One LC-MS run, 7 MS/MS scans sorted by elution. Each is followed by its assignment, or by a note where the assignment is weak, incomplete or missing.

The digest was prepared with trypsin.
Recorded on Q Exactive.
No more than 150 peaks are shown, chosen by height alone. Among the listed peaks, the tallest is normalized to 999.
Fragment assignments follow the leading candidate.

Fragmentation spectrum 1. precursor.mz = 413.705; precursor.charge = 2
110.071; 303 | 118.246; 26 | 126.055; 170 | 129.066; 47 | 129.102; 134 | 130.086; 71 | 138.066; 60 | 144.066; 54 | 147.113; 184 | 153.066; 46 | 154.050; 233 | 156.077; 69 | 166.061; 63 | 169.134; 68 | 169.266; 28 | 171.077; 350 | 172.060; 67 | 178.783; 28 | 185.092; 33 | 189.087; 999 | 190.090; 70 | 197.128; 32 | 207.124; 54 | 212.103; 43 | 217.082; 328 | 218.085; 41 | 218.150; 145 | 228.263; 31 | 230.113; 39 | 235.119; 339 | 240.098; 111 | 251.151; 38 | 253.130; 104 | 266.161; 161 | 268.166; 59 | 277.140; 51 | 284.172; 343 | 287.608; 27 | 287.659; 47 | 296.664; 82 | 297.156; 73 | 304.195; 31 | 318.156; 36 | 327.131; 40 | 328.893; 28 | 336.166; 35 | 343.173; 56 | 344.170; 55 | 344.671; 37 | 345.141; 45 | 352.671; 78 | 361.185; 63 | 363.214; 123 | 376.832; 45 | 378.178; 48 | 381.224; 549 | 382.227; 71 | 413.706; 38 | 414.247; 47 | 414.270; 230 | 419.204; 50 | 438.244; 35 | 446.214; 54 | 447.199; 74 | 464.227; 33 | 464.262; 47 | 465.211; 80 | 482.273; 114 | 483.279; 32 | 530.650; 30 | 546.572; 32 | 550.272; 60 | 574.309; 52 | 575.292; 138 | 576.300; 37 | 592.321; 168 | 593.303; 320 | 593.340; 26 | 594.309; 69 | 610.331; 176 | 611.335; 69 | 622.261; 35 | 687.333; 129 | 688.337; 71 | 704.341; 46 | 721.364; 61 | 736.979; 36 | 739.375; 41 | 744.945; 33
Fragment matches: imm H (110.07), y(1)-H2O (129.10), y(1)-NH3 (130.09), y(1) (147.11), a(2) (189.09), a(2) 13C (190.09), int. PH-CO (207.12), int. QT-H2O (212.10), b(2) (217.08), b(2) 13C (218.09), int. QT (230.11), int. PH (235.12), y(2)-H2O (266.16), y(2) (284.17), y(5)-H2O^2 (296.66), y(5)-NH3^2 (297.16), int. TPH-H2O (318.16), b(3)-H2O (327.13), int. TPH (336.17), b(3) (345.14), y(6)-H2O^2 (361.19), y(3)-H2O (363.21), y(3) (381.22), y(3) 13C (382.23), precursor^2 (413.71), int. QTPH (464.23), y(4)-H2O (464.26), y(4) (482.27), y(4) 13C (483.28), y(5)-H2O (592.32), y(5)-NH3 (593.30), y(5)-NH3 13C (594.31), y(5) (610.33), y(5) 13C (611.34), y(6)-H2O (721.36), y(6) (739.38)
Peptide matches:
* SEQTPHK, 0.99
Calculated mass: 825.3981 Da
Backbone bonds with an ion: 6 of 6
Specificity: one end was not made by the enzyme
Order not fixed by the main ion series: none

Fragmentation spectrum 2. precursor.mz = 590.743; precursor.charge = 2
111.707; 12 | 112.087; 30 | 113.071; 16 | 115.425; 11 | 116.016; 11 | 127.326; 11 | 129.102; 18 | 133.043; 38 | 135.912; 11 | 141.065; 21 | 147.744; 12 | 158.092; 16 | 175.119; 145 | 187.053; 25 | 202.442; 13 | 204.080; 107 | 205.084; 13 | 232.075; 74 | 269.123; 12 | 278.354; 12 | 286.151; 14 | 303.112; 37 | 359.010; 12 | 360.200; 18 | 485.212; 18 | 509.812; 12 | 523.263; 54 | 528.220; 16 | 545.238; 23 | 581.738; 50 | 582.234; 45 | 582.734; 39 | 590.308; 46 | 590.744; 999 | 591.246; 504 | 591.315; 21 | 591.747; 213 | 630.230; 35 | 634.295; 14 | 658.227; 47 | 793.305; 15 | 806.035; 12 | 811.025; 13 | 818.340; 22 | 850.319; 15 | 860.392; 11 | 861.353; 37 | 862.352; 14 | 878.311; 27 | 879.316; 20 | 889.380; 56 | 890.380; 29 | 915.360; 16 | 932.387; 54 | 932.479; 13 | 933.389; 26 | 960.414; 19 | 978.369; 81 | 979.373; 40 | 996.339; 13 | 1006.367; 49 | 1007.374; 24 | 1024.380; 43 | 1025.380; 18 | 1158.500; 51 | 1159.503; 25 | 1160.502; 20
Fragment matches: imm R-NH3 (112.09), a(1) (133.04), y(1)-NH3 (158.09), y(1) (175.12), a(2) (204.08), a(2) 13C (205.08), b(2) (232.08), y(2)-NH3 (286.15), b(3) (303.11), y(3) (360.20), y(4) (523.26), precursor-H2O^2 (581.74), precursor-H2O^2 13C (582.23), precursor-H2O^2 13C2 (582.73), precursor^2 (590.74), precursor^2 13C (591.25), precursor^2 13C2 (591.75), a(6) (630.23), b(6) (658.23), a(8) (850.32), y(7)-NH3 (861.35), y(7)-NH3 13C (862.35), b(8) (878.31), b(8) 13C (879.32), y(8)-NH3 (932.39), y(8)-NH3 13C (933.39), a(9) (978.37), a(9) 13C (979.37), b(9) (1006.37), b(9) 13C (1007.37)
Peptide matches:
* C[Carbamidomethyl]AAGFEYGQR + a sodium ion in place of a proton (+21.982 Da) (site open), 0.90

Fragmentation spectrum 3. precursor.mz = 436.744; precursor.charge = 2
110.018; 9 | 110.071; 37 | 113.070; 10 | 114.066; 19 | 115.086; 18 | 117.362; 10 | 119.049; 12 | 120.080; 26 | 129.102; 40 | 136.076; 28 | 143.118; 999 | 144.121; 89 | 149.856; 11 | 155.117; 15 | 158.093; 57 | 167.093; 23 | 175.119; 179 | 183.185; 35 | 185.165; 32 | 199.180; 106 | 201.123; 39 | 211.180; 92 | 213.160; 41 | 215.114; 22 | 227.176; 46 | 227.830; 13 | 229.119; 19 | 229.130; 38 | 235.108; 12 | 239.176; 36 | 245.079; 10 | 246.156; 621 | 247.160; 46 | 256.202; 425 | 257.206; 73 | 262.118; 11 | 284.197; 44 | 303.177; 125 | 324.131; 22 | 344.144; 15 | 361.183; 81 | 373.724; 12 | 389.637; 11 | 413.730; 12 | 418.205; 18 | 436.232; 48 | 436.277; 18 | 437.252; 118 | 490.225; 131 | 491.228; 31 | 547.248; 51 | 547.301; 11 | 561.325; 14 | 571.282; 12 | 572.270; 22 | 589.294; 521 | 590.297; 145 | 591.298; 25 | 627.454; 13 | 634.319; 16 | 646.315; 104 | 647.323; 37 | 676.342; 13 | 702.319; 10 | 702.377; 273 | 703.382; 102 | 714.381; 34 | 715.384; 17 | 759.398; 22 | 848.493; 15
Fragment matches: a(1) (143.12), a(1) 13C (144.12), y(1)-NH3 (158.09), y(1) (175.12), int. LV-CO (185.17), int. VE-CO (201.12), int. LV (213.16), int. VE (229.12), y(2)-NH3 (229.13), int. ED (245.08), y(2) (246.16), y(2) 13C (247.16), a(2) (256.20), a(2) 13C (257.21), b(2) (284.20), int. VED (344.14), y(3) (361.18), y(4) (490.23), y(4) 13C (491.23), y(5)-H2O (571.28), y(5)-NH3 (572.27), y(5) (589.29), y(5) 13C (590.30), y(5) 13C2 (591.30), y(6) (702.38), y(6) 13C (703.38)
Peptide matches:
* [Carbamidomethyl]-LLVEDAR, 0.75

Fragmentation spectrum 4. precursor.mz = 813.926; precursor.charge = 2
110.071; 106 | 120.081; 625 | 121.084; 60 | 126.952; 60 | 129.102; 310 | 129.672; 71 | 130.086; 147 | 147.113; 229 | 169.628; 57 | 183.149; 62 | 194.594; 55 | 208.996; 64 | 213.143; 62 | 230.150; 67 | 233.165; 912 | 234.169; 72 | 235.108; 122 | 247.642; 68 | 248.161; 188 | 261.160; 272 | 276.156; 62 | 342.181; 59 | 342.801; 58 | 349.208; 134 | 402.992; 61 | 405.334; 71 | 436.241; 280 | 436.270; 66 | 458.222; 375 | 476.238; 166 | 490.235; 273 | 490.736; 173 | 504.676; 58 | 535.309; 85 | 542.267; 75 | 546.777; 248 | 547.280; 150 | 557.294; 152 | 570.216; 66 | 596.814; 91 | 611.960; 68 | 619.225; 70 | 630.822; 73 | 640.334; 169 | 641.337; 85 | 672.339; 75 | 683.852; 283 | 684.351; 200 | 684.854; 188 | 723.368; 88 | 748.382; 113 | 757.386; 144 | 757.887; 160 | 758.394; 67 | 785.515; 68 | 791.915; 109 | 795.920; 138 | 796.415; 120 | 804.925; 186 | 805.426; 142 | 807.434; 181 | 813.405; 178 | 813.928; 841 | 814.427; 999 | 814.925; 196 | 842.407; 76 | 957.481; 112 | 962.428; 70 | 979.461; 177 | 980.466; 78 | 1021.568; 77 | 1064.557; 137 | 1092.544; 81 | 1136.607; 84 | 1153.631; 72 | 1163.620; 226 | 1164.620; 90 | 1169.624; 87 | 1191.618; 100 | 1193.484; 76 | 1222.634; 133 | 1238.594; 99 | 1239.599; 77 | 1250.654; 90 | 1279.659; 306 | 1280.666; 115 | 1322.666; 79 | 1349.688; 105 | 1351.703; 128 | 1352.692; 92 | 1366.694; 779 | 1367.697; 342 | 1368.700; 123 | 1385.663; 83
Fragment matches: y(1)-H2O (129.10), y(1)-NH3 (130.09), y(1) (147.11), y(4)-H2O (458.22), y(4) (476.24), b(10)^2 (640.33), y(12)-NH3^2 (723.37), precursor-NH3^2 (804.93), precursor-NH3^2 13C (805.43), b(8) (1021.57), y(10) (1250.65), b(10) (1279.66), b(10) 13C (1280.67), y(11) (1349.69)
Peptide matches:
* YIVRYKTPEEEAK via the M+1 peak, 0.70

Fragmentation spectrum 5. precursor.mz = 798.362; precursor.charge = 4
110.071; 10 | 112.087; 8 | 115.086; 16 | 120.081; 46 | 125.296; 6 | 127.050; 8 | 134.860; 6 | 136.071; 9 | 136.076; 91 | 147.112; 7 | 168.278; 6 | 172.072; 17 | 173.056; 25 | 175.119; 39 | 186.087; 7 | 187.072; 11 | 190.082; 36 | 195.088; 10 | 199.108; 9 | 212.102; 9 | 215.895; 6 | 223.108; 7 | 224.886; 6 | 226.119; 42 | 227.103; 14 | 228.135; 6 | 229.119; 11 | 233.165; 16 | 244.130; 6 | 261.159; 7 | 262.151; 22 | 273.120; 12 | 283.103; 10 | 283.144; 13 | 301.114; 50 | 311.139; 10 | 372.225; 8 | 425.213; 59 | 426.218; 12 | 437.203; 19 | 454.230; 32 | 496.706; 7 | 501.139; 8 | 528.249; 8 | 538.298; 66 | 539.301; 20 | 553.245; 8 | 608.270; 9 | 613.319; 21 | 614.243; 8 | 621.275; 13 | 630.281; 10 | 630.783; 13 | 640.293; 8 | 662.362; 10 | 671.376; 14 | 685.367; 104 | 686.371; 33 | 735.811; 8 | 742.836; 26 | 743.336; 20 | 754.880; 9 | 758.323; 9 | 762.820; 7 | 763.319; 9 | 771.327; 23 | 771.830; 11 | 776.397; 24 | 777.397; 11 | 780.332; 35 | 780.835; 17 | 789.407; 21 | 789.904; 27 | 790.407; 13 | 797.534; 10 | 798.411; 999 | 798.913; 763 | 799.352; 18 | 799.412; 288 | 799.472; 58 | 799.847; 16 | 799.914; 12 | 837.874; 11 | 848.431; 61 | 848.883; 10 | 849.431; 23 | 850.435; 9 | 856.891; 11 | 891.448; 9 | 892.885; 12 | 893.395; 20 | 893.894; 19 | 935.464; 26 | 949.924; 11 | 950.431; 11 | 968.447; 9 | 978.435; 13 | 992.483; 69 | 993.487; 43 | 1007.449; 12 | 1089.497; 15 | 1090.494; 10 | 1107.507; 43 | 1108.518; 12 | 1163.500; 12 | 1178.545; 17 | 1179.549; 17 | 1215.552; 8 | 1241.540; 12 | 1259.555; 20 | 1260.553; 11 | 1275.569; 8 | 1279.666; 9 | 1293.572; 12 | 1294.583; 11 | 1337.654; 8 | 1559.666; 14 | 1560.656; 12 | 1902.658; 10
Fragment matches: imm H (110.07), imm R-NH3 (112.09), imm F (120.08), imm Y (136.08), b(2) (173.06), y(1) (175.12), int. GQ (186.09), int. DA (187.07), int. PE-CO (199.11), int. QP (226.12), int. PE (227.10), int. LD (229.12), int. FL-CO (233.17), int. DK (244.13), int. FL (261.16), y(2) (262.15), a(3) (273.12), b(3)-H2O (283.10), int. YF-CO (283.14), b(3) (301.11), int. YF (311.14), y(3) (425.21), y(3) 13C (426.22), int. PQLD (454.23), y(4) (538.30), y(4) 13C (539.30), b(6) (614.24), int. PQLDAD (640.29), y(5) (685.37), y(5) 13C (686.37), b(13)-H2O^2 (735.81), b(14)-H2O^2 (771.33), b(14)-H2O^2 13C (771.83), b(14)^2 (780.33), b(14)^2 13C (780.84), y(6) (848.43), y(6) 13C (849.43), y(6) 13C2 (850.44), b(16)^2 (892.89), y(7) (935.46), y(8) (992.48), y(8) 13C (993.49), y(9)-H2O (1089.50), y(9)-H2O 13C (1090.49), y(9) (1107.51), y(9) 13C (1108.52), b(22)-NH3^2 (1163.50), y(10) (1178.55), y(10) 13C (1179.55), y(11)-H2O (1275.57), y(11) (1293.57), y(11) 13C (1294.58), b(14) (1559.67), b(14) 13C (1560.66)
Peptide matches:
* N[Deamidated]GQPESEDKYHTTAPQLDADGSYFLYSR, 0.95
Calculated mass: 3189.4163 Da
Backbone bonds with an ion: 16 of 27
Order not fixed by the main ion series: N1-G2, P4-S6, E7-A14, P15-Q16

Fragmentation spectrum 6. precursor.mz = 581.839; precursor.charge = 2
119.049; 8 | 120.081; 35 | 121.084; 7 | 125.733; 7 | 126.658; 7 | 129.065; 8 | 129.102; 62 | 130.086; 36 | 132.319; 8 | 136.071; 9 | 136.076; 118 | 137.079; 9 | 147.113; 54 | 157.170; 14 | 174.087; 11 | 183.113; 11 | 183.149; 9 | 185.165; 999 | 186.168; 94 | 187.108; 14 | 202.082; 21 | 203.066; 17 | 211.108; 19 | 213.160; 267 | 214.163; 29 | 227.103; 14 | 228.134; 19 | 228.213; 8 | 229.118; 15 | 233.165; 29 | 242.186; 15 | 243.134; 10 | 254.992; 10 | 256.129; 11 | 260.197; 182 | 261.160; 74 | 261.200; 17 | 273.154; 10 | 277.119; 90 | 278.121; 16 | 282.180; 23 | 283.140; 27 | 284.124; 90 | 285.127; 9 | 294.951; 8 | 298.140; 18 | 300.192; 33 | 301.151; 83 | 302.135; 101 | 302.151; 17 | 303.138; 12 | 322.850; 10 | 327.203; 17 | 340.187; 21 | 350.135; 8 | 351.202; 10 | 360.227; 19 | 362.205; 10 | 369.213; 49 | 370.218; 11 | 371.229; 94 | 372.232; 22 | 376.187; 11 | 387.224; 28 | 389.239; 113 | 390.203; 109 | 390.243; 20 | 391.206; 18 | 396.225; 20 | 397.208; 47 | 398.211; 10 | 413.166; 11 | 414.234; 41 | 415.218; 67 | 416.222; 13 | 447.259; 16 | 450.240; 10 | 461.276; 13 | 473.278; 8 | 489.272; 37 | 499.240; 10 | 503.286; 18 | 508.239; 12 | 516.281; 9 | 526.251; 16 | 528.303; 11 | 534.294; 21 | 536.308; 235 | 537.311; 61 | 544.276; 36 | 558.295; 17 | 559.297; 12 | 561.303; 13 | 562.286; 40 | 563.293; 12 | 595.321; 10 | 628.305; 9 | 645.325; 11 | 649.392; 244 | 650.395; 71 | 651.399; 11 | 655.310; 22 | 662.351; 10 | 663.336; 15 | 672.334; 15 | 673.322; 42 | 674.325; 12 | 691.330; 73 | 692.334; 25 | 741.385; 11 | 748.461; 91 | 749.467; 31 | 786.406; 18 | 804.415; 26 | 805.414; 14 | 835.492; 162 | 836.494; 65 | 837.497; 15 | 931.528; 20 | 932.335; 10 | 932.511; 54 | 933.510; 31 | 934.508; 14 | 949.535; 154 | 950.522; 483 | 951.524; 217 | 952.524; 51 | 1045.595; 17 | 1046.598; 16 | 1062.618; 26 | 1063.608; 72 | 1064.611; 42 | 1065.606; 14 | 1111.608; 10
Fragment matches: imm F (120.08), imm F 13C (121.08), y(1)-H2O (129.10), y(1)-NH3 (130.09), y(1) (147.11), a(2) (185.17), a(2) 13C (186.17), int. SV (187.11), int. N[Deamidated]S (203.07), b(2) (213.16), b(2) 13C (214.16), int. LN[Deamidated] (229.12), int. LF-CO (233.17), y(2)-H2O (242.19), int. EL (243.13), y(2) (260.20), int. LF (261.16), y(2) 13C (261.20), int. FE (277.12), int. FE 13C (278.12), int. N[Deamidated]SV-H2O (284.12), int. N[Deamidated]SV-H2O 13C (285.13), a(3) (300.19), int. N[Deamidated]SV (302.14), int. N[Deamidated]SV 13C (303.14), int. VLF (360.23), y(3)-H2O (371.23), y(3)-H2O 13C (372.23), a(4) (387.22), y(3) (389.24), int. LFE (390.20), y(3) 13C (390.24), int. LFE 13C (391.21), b(4)-H2O (397.21), b(4)-H2O 13C (398.21), b(4) (415.22), b(4) 13C (416.22), int. SVLF (447.26), int. VLFE (489.27), int. LFEL (503.29), y(4) (536.31), y(4) 13C (537.31), y(5) (649.39), y(5) 13C (650.40), y(5) 13C2 (651.40), y(6) (748.46), y(6) 13C (749.47), y(7) (835.49), y(7) 13C (836.49), y(7) 13C2 (837.50), y(8)-H2O (932.51), y(8)-H2O 13C (933.51), y(8)-H2O 13C2 (934.51), y(8) (950.52), y(8) 13C (951.52), y(8) 13C2 (952.52), y(9)-H2O (1045.60), y(9)-H2O 13C (1046.60), y(9) (1063.61), y(9) 13C (1064.61), y(9) 13C2 (1065.61)
Peptide matches:
* VLN[Deamidated]SVLFELK, 0.75
* VLNSVLFELK via the M+1 peak, 0.20
Either deamidation, or the instrument picked a heavier isotope.

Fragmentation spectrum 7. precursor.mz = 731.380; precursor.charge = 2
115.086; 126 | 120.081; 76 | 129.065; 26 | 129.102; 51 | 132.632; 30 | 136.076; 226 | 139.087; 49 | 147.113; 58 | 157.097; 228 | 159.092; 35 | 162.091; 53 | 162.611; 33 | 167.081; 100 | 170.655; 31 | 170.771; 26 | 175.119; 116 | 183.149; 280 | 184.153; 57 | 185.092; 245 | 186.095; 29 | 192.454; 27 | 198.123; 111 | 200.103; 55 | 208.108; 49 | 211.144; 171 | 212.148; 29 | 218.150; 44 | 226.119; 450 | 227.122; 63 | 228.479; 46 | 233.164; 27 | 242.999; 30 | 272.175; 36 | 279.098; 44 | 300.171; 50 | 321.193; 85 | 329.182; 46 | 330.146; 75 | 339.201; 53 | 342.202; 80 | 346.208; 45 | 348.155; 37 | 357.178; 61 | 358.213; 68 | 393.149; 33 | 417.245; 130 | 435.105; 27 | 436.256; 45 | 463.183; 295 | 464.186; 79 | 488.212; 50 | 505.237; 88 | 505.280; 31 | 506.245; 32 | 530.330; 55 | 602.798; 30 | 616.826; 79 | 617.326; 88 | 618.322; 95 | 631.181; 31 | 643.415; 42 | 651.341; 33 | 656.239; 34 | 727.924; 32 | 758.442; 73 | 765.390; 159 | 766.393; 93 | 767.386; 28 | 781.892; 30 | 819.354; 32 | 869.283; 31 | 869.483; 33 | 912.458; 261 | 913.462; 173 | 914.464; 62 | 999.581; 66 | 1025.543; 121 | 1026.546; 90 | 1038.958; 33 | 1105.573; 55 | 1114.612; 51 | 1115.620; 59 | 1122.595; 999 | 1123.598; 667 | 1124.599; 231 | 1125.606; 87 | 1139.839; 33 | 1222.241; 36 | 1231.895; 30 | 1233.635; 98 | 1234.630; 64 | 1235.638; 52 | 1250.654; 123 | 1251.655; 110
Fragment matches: y(1)-H2O (129.10), imm Y (136.08), y(1) (147.11), a(2) (157.10), b(2)-H2O (167.08), b(2) (185.09), b(2) 13C (186.10), y(2) (218.15), y(3)-NH3 (329.18), b(3)-H2O (330.15), int. DLL (342.20), y(3) (346.21), b(3) (348.16), int. DLQ (357.18), y(4) (417.25), b(4) (463.18), b(4) 13C (464.19), y(5) (530.33), y(6) (643.42), y(7) (758.44), b(7) (819.35), y(9) (999.58), y(10) (1114.61), y(10) 13C (1115.62)
Peptide matches:
* [Delta:H(2)C(2)]-ASYDLQDLLAQAK, 0.85
Calculated mass: 1460.7511 Da
Backbone bonds with an ion: 10 of 12
Order not fixed by the main ion series: A1-S2, L5-Q6